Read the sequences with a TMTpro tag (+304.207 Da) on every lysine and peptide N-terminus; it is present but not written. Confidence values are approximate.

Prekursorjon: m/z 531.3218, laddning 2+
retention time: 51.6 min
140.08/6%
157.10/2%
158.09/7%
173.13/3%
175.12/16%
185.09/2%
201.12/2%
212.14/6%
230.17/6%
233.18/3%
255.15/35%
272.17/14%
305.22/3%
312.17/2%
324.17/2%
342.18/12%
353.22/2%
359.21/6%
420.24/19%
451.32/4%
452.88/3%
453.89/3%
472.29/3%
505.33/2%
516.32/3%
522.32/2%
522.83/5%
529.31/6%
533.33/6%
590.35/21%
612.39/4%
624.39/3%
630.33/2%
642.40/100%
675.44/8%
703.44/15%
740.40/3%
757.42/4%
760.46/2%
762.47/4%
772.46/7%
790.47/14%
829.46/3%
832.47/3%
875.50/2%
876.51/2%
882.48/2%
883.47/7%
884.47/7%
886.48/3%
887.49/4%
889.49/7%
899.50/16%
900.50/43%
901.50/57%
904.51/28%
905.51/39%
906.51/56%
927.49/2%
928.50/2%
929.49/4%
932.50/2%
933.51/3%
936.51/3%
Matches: {"DIGLSPR": 0.50, "DLGLSPR": 0.50}
I/L variants: identical fragment masses.
Observed mass: 1060.629 Da
Fragment matches for the first candidate: 642.40 (y6), 255.15 (y2-NH3), 590.35 (b3), 420.24 (b1), 175.12 (y1), 703.44 (b4), 790.47 (b5), 272.17 (y2), 342.18 (y3-NH3), 675.44 (a4), 158.09 (y1-NH3), 772.46 (b5-H2O), 529.31 (y5), 533.33 (b2), 359.21 (y3), 762.47 (a5), 624.39 (y6-H2O), 472.29 (y4), 305.22 (cleaved tag), 173.13 (internal-LS-CO), 522.32 (p-H2O²⁺), 505.33 (a2), 185.09 (internal-SP), 201.12 (internal-LS), 157.10 (internal-SP-CO)

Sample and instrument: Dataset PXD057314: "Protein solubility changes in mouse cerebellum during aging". Origin (species): Mus musculus. The study examines how protein solubility in mouse cerebellum changes with age, profiling soluble and insoluble (insolubilome) tissue fractions. Samples were pooled in one 18-plex TMT set, and each run is one basic pH reverse phase fraction of that pooled mix. Sample details: run type: fraction series; material: cerebellum; fraction: 64. The protein sample was treated with trypsin for digestion. Tandem mass spectra were obtained on Orbitrap Exploris 480 by means of HCD fragmentation.